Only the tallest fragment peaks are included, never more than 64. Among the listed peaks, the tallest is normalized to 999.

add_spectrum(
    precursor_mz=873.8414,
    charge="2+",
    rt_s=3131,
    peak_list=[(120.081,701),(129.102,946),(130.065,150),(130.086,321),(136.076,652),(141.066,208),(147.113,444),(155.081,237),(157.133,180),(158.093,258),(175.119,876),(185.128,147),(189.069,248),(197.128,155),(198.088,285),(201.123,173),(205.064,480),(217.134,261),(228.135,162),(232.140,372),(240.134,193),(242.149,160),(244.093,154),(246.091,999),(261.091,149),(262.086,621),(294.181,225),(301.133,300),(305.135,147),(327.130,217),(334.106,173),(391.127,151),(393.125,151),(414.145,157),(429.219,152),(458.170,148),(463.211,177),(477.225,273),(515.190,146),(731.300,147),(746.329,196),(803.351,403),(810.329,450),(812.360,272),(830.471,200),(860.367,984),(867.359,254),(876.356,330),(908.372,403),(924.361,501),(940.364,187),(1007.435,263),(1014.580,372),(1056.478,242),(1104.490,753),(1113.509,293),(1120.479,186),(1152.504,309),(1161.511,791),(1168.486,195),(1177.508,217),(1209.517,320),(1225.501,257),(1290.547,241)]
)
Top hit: M[Oxidation]GGMEGPFGGGM[Oxidation]ENMGR
P(correct): 80%
Runners-up: MGGM[Oxidation]EGPFGGGM[Oxidation]ENMGR (15%)
Same sequence; the site is what is uncertain.
Source protein: Heterogeneous nuclear ribonucleoprotein M (HNRNPM, P52272); Location: 346-362
Peak assignments, taking the likeliest candidate:
246.091 int(GGM)
860.367 y9-CH4SO+
175.119 y1+
1161.511 y12-CH4SO+
1104.490 y11-CH4SO+
120.081 F immonium
262.086 b3+
924.361 y9+
205.064 b2+
810.329 y7+
803.351 y8-CH4SO+
232.140 y2+
198.088 b3-CH4SO+
477.225 y4+
1007.435 y10-CH4SO+
158.093 y1-NH3+
1225.501 y12+
867.359 y8+
1290.547 y13-CH4SO+
141.066 b2-CH4SO+
746.329 y7-CH4SO+
1168.486 y11+
334.106 int(GM[Oxidation]E)
393.125 b4+
391.127 int(M[Oxidation]EN)
458.170 b5-CH4SO+
515.190 b6-CH4SO+

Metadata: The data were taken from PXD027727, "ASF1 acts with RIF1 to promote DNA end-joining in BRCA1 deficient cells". Taxonomy: Homo sapiens. Recorded for this sample: strain: HEK293T; material: cells; genotype: overexpression of SFB-tagged ASF1B; treatment: bait: SFB-ASF1B; extract: tandem affinity purification. Peptides were generated by digestion with trypsin. Mass spectrometer Q Exactive HF, fragmentation HCD.